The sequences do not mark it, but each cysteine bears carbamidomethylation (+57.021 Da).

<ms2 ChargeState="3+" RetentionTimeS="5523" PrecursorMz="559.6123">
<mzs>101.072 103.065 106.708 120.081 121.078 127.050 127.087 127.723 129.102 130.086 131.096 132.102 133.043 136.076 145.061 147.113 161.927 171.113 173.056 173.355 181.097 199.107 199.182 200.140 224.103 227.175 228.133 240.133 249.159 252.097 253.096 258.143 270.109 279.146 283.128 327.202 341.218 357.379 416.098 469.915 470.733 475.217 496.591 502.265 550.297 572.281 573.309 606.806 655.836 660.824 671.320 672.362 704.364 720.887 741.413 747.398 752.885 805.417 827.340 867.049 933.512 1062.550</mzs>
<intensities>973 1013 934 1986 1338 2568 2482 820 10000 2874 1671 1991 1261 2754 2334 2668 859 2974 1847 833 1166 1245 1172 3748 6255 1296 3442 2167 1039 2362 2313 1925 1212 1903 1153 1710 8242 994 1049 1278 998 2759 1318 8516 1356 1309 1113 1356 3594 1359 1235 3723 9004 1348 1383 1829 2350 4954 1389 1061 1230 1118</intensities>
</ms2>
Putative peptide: DGPPTFEKPAM(ox)TIEK
Estimated probability: 99%
Mods: oxidation on M11 | Theoretical neutral mass: 1675.8127 Da | Precursor error: +1.4 ppm | Protein: Ribulose bisphosphate carboxylase/oxygenase activase, chloroplastic (LOC112292188, A0A2K1JCZ6) | Residues: 380-394 | Species: Physcomitrium patens | Stretches of unproven order: D1-G2, T5-F6, P9-E14
Fragment matches:
- 147.113: y(1)
- 805.417: y(7)
- 933.512: y(8)
- 1062.550: y(9)
- 655.836: y(11)++
- 704.364: y(12)++
- 469.915: y(12)+++
- 752.885: y(13)++
- 502.265: y(13)+++
- 173.056: b(2)
- 270.109: b(3)
- 129.102: y(1)-H2O
- 130.086: y(1)-NH3
- 258.143: y(2)-H2O
- 741.413: y(7)-CH4SO
- 672.362: y(12)-CH4SO++
- 720.887: y(13)-CH4SO++
- 252.097: b(3)-H2O
- 145.061: a(2)
- 475.217: int(PTFE)
- 120.081: imm F

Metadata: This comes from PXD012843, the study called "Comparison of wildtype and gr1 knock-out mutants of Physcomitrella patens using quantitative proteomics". Sample origin: Physcomitrium patens. Recorded for this sample: material: protonema; treatment: low light; mixed genotypes: wild type background (plastid roGFP2 sensor line) and gr1 knockout. Protein digestion was performed with trypsin. Spectra from Q Exactive, fragmentation method HCD.